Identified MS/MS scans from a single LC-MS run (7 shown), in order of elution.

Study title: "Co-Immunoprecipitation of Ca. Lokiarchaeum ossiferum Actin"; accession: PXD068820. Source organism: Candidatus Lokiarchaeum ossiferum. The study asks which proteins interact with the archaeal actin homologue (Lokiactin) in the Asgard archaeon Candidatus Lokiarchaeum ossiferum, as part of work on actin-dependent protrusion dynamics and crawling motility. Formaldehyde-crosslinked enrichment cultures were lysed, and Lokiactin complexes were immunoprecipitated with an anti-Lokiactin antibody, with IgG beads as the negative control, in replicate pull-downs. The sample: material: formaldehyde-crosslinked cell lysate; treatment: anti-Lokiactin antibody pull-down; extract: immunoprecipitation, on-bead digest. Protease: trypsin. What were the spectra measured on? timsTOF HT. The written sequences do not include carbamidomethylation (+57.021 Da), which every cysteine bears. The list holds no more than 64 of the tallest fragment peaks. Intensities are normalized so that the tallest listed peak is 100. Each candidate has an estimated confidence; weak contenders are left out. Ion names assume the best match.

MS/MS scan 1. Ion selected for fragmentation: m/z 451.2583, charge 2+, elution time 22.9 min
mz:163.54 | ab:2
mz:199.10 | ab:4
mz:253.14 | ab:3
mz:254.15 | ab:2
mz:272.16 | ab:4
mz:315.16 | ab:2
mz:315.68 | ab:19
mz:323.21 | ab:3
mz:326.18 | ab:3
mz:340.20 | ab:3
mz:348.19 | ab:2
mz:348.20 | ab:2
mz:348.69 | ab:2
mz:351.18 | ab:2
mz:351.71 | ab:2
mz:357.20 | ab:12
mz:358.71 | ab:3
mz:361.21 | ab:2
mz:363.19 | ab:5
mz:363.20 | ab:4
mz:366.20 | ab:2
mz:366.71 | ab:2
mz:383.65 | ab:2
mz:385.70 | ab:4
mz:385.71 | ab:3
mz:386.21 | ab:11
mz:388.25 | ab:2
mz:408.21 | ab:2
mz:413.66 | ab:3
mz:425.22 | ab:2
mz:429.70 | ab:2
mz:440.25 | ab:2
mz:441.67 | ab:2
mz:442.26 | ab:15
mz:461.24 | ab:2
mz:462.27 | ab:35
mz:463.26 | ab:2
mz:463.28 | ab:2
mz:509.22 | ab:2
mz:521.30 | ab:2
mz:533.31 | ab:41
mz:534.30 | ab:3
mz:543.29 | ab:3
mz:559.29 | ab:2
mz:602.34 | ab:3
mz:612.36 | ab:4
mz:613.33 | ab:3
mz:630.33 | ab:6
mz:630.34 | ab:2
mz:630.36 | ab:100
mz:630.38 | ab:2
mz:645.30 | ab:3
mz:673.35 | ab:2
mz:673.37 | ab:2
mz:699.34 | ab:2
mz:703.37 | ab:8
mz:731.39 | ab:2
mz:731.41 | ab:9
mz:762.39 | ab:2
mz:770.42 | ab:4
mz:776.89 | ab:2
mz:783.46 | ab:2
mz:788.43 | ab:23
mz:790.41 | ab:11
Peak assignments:
363.20 y3+ +TSR
462.27 y4+ +V
533.31 y5+ +A
630.36 y6+ +P
315.68 y6++
731.41 y7+ +T
366.20 y7++
788.43 y8+ +G
272.16 b3+ +LGT
440.25 b5+ +PA
612.36 y6-H2O+
613.33 y6-NH3+
357.20 y7-H2O++
770.42 y8-H2O+
385.71 y8-H2O++
386.21 y8-NH3++
254.15 b3-H2O+
521.30 b6-H2O+
442.26 precursor-H2O++
Best hit: LGTPAVTSR
Estimated probability: 0.99
Theoretical neutral mass: 900.5029 Da; Protein match: Serine hydroxymethyltransferase (glyA, A0ABY6HW69)

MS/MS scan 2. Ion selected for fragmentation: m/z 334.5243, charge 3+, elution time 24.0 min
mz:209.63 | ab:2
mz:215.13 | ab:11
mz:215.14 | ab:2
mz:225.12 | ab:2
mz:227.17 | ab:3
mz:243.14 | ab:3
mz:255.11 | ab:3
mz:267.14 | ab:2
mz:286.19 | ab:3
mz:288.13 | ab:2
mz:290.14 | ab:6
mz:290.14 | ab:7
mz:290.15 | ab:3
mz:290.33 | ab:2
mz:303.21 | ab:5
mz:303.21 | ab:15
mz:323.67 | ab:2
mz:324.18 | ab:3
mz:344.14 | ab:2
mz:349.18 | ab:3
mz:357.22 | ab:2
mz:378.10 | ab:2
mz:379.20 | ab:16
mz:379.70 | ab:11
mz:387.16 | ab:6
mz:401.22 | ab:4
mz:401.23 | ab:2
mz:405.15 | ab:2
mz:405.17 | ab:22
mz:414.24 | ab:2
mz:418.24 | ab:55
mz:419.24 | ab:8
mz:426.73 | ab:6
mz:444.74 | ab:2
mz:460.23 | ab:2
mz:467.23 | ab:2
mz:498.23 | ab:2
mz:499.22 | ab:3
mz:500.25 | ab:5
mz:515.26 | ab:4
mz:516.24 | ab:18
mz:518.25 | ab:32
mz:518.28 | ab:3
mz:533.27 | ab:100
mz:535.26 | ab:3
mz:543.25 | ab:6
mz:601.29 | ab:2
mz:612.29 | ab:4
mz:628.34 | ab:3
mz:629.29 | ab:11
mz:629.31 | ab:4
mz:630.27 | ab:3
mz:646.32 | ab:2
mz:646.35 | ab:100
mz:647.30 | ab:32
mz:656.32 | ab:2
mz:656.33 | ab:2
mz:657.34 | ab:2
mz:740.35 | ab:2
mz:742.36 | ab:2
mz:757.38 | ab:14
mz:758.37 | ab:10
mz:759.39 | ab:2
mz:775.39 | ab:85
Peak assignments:
303.21 y2+ +RK
418.24 y3+ +D
209.63 y3++
533.27 y4+ +D
267.14 y4++
646.35 y5+ +I
775.39 y6+ +E
444.74 y7++ +I
227.17 b2+ +II
286.19 y2-NH3+
401.22 y3-NH3+
515.26 y4-H2O+
516.24 y4-NH3+
628.34 y5-H2O+
757.38 y6-H2O+
758.37 y6-NH3+
379.20 y6-H2O++
243.14 internal IE
344.14 internal IDD
387.16 internal DDR
Best hit: IIEIDDRK
Estimated probability: 0.99
Theoretical neutral mass: 1000.5553 Da; Protein match: Gelsolin-like domain-containing protein (NEF87_004609, A0ABY6HXS0)

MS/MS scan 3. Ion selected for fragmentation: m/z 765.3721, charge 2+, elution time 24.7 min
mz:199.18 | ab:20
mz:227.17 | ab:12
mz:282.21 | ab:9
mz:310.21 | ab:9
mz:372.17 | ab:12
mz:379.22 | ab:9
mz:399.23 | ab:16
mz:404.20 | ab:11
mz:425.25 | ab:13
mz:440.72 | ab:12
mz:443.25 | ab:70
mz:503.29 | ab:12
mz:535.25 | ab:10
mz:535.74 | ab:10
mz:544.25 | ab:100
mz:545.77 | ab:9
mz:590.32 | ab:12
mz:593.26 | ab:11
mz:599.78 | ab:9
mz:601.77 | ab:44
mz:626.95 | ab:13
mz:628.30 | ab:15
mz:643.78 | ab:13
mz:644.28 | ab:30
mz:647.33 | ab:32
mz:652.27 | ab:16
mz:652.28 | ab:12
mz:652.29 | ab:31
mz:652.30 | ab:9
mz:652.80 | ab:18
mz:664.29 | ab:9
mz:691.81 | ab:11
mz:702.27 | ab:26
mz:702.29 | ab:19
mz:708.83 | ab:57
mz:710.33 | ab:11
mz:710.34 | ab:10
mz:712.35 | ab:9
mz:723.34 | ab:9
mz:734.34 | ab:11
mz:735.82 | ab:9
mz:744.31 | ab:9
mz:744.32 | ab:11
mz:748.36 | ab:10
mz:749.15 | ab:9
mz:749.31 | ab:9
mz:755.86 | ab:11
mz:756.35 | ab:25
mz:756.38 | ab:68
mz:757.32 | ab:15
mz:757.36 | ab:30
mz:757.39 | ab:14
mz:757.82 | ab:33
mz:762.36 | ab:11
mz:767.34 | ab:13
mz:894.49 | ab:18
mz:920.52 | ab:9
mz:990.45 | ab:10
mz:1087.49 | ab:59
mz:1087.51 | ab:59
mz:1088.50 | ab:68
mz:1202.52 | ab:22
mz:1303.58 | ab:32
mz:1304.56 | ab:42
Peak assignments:
503.29 y4+
590.32 y5+ +S
647.33 y6+ +G
762.36 y7+ +D
990.45 y9+ +NN
1087.49 y10+ +P
544.25 y10++
1202.52 y11+ +D
601.77 y11++
1303.58 y12+ +T
652.29 y12++
708.83 y13++ +L
443.25 b4+
535.25 y10-H2O++
535.74 y10-NH3++
593.26 y11-NH3++
643.78 y12-NH3++
310.21 b3-H2O+
425.25 b4-H2O+
756.38 precursor-H2O++
1088.50 y10+ 13C
Best hit: ILTDPNNDGSVQEK
Estimated probability: 0.99
Theoretical neutral mass: 1528.7369 Da; Protein match: PPM-type phosphatase domain-containing protein (NEF87_002803, A0ABY6HT39)

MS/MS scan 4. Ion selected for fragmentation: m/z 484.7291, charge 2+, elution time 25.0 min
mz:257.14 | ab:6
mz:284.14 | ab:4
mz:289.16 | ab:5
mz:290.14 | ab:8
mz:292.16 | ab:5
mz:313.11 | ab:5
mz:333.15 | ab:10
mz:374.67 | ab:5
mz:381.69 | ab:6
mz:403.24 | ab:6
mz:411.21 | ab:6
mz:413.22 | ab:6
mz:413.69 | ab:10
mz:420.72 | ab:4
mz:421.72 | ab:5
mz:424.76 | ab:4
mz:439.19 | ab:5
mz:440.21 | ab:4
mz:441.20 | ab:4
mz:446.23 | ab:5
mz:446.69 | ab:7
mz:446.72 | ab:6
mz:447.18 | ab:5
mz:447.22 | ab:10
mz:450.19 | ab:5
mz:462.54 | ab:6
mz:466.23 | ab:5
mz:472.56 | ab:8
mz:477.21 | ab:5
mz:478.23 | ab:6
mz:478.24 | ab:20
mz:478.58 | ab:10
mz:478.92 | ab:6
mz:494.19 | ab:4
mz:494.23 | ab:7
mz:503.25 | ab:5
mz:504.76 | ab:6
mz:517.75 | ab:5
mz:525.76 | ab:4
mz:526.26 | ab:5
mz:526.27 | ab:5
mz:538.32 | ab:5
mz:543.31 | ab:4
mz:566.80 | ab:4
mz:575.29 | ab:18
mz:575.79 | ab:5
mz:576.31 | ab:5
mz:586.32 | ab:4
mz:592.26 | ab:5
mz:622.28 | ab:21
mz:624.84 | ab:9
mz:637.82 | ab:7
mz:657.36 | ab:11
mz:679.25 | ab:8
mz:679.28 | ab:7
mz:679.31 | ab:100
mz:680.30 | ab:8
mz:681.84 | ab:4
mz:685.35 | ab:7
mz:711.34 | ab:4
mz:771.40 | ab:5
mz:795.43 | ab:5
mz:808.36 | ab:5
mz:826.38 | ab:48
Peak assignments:
494.23 y4+
622.28 y6+ +GA
679.31 y7+ +G
826.38 y8+ +F
413.69 y8++
477.21 y4-NH3+
808.36 y8-H2O+
440.21 y9-H2O++
Best hit: AAFGGADTMK
Estimated probability: 0.90
Theoretical neutral mass: 967.4433 Da; Protein match: Phosphoglucomutase/phosphomannomutase (NEF87_004030, A0ABY6HW59)

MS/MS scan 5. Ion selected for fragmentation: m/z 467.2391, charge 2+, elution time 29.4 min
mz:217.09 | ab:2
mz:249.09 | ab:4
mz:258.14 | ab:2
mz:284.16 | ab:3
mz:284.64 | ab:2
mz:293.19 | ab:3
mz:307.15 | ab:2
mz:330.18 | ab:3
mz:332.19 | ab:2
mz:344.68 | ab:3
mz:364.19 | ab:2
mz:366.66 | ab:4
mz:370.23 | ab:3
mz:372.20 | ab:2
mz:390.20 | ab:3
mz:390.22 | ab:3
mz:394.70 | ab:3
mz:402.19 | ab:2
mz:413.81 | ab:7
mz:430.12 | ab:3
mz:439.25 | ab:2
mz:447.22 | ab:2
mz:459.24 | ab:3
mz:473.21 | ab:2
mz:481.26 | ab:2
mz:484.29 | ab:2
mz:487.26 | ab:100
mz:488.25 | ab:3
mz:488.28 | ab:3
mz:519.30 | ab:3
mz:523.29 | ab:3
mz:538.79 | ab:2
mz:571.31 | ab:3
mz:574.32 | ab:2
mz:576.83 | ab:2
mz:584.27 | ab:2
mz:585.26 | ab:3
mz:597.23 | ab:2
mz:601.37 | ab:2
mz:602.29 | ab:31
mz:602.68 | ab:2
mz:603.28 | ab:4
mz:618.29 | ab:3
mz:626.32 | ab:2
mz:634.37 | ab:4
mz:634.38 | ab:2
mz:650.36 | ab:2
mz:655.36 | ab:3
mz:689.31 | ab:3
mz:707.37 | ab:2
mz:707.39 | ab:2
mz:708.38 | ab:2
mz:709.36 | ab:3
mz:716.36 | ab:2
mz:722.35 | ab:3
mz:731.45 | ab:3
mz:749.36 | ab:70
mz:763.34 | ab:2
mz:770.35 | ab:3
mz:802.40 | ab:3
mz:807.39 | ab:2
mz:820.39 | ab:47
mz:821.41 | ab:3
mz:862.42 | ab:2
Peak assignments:
390.20 y3+ +SQR
487.26 y4+ +P
602.29 y5+ +D
749.36 y6+ +F
820.39 y7+ +A
332.19 b3+ +IAF
447.22 b4+ +D
372.20 y3-H2O+
584.27 y5-H2O+
585.26 y5-NH3+
366.66 y6-NH3++
402.19 y7-NH3++
Best hit: IAFDPSQR
Estimated probability: 0.99
Theoretical neutral mass: 932.4716 Da; Protein match: Tetratricopeptide repeat protein (NEF87_003838, A0ABY6HW32)

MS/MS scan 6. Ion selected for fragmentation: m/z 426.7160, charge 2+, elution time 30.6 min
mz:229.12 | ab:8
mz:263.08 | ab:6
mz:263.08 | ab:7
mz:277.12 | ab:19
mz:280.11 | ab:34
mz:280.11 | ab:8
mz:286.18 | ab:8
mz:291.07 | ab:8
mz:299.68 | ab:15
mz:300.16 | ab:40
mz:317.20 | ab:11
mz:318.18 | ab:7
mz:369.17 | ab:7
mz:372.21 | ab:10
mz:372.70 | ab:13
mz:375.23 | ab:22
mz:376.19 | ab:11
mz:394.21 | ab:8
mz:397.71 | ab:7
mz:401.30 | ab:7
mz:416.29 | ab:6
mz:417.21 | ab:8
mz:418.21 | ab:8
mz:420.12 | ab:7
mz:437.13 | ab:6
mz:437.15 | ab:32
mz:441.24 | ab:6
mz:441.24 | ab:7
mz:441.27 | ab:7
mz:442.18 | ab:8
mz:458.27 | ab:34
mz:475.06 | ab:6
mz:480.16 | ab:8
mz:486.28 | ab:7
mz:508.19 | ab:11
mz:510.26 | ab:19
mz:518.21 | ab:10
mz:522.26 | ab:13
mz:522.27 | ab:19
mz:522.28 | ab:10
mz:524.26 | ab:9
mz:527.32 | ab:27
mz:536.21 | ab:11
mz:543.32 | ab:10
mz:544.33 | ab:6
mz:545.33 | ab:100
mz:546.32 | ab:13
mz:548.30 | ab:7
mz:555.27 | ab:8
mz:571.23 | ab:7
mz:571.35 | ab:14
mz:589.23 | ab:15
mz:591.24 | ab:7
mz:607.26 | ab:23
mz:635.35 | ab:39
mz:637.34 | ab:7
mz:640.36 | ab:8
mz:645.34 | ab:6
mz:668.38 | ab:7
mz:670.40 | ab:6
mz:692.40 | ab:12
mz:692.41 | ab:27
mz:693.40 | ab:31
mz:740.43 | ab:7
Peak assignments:
416.29 y4+
545.33 y5+ +E
692.40 y6+ +F
437.15 b3+ +CFE
536.21 b4+ +V
607.26 b5+ +A
527.32 y5-H2O+
518.21 b4-H2O+
589.23 b5-H2O+
280.11 a2+
418.21 precursor-NH3++
300.16 internal EVA
376.19 internal FEV
Best hit: CFEVAVK
Estimated probability: 0.99
Theoretical neutral mass: 851.4211 Da; Protein match: Large ribosomal subunit protein eL21 (rpl21e, A0ABY6HTB8)

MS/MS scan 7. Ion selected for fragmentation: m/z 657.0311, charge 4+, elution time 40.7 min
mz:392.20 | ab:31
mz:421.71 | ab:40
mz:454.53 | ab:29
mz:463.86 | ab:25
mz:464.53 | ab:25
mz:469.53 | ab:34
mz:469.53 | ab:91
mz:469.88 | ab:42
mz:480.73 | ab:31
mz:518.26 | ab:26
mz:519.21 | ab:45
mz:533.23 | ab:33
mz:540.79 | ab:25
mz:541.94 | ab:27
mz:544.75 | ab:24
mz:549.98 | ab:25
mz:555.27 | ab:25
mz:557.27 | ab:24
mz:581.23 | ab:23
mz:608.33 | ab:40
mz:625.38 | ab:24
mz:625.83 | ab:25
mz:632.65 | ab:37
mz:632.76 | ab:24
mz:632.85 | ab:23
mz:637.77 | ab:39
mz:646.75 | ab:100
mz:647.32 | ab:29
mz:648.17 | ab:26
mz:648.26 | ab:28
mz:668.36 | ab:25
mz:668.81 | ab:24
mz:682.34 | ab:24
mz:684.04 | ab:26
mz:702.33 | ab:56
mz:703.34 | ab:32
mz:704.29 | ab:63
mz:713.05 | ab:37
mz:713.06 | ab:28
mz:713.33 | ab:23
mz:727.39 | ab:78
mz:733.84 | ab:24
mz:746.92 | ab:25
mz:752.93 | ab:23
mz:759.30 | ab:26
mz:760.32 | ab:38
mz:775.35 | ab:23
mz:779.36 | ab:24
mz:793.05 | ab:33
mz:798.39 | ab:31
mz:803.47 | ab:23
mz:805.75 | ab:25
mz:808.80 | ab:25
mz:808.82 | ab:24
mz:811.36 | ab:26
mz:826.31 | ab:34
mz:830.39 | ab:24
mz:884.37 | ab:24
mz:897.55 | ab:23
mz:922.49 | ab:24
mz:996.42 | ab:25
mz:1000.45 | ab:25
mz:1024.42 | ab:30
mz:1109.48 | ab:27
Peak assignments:
392.20 y3+ +MNK
555.27 y4+ +Y
702.33 y5+ +F
830.39 y6+ +Q
533.23 b4+
646.75 b11++
463.86 b12+++ +P
759.30 b13++ +Q
Best hit: MHYTHGCHGPNPQMFQFYMNK
Estimated probability: 0.90
Theoretical neutral mass: 2624.0970 Da; Protein match: SHSP domain-containing protein (NEF87_001540, A0ABY6HP02)